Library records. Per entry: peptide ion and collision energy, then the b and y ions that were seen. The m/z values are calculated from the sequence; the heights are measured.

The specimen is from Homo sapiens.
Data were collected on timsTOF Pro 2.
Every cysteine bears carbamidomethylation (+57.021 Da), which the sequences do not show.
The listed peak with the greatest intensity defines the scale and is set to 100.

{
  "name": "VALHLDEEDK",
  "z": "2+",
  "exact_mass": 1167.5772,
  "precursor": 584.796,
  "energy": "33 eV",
  "ions": [[284.197, 16.81, "b3"], [391.182, 18.09, "y3"], [421.256, 35.33, "b4"], [520.225, 44.46, "y4"], [534.340, 17.02, "b5"], [635.252, 55.76, "y5"], [649.367, 31.27, "b6"], [748.336, 100.00, "y6"], [778.409, 6.81, "b7"], [885.395, 35.33, "y7"], [907.452, 10.64, "b8"], [998.479, 24.26, "y8"], [1022.479, 15.11, "b9"], [1069.516, 15.32, "y9"]]
}

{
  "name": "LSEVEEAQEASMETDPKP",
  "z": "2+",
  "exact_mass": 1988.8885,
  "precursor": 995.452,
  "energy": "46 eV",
  "ions": [[330.166, 68.21, "b3"], [341.218, 63.57, "y3"], [429.234, 41.87, "b4"], [456.245, 70.56, "y4"], [557.293, 100.00, "y5"], [558.277, 83.74, "b5"], [686.336, 27.12, "y6"], [687.320, 51.95, "b6"], [758.357, 65.14, "b7"], [817.376, 27.12, "y7"], [886.415, 26.37, "b8"], [904.408, 57.37, "y8"], [975.445, 86.82, "y9"], [1015.458, 58.94, "b9"], [1086.495, 39.53, "b10"], [1104.488, 37.99, "y10"], [1232.546, 58.94, "y11"], [1303.583, 50.39, "y12"], [1304.568, 36.43, "b12"], [1561.669, 53.47, "y14"]]
}

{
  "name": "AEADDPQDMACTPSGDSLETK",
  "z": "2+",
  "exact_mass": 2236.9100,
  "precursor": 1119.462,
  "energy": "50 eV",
  "ions": [[201.087, 68.31, "b2"], [377.203, 67.24, "y3"], [387.151, 46.12, "b4"], [502.178, 78.91, "b5"], [577.319, 27.22, "y5"], [599.231, 20.00, "b6"], [727.289, 30.57, "b7"], [749.368, 67.77, "y7"], [842.316, 100.00, "b8"], [933.452, 73.34, "y9"], [973.357, 54.98, "b9"], [1034.500, 31.67, "y10"], [1044.394, 71.68, "b10"], [1194.531, 73.34, "y11"], [1204.425, 18.88, "b11"], [1265.568, 37.23, "y12"], [1305.472, 11.66, "b12"]]
}

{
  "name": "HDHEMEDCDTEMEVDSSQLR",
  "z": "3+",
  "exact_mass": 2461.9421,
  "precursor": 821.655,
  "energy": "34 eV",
  "ions": [[416.262, 23.56, "y3"], [447.656, 27.64, "b7(2+)"], [503.294, 22.35, "y4"], [519.195, 36.77, "b4"], [527.671, 34.86, "b8(2+)"], [532.756, 5.29, "y9(2+)"], [585.185, 41.11, "b9(2+)"], [590.326, 99.76, "y5"], [635.709, 33.42, "b10(2+)"], [650.235, 25.49, "b5"], [700.230, 30.30, "b11(2+)"], [705.353, 35.82, "y6"], [765.750, 36.77, "b12(2+)"], [779.278, 31.01, "b6"], [785.330, 15.87, "y13(2+)"], [804.421, 100.00, "y7"], [830.271, 38.45, "b13(2+)"], [879.806, 20.68, "b14(2+)"], [894.305, 14.43, "b7"], [933.464, 43.99, "y8"], [937.319, 20.68, "b15(2+)"], [980.835, 17.55, "b16(2+)"], [1064.504, 23.07, "y9"], [1169.362, 27.17, "b9"], [1193.547, 15.38, "y10"], [1270.410, 25.00, "b10"], [1294.594, 30.52, "y11"], [1399.453, 42.07, "b11"], [1530.493, 10.82, "b12"]]
}

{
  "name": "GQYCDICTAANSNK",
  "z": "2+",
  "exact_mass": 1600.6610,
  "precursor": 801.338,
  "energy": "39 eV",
  "ions": [[348.188, 31.03, "y3"], [349.151, 21.89, "b3"], [462.231, 21.33, "y4"], [509.181, 17.18, "b4"], [533.268, 40.45, "y5"], [604.305, 26.59, "y6"], [624.208, 22.44, "b5"], [705.353, 31.03, "y7"], [737.292, 29.64, "b6"], [865.383, 100.00, "y8"], [897.323, 38.23, "b7"], [978.467, 20.78, "y9"], [1069.408, 10.25, "b9"], [1093.494, 11.91, "y10"], [1253.525, 23.83, "y11"], [1254.488, 6.65, "b11"], [1416.588, 13.85, "y12"]]
}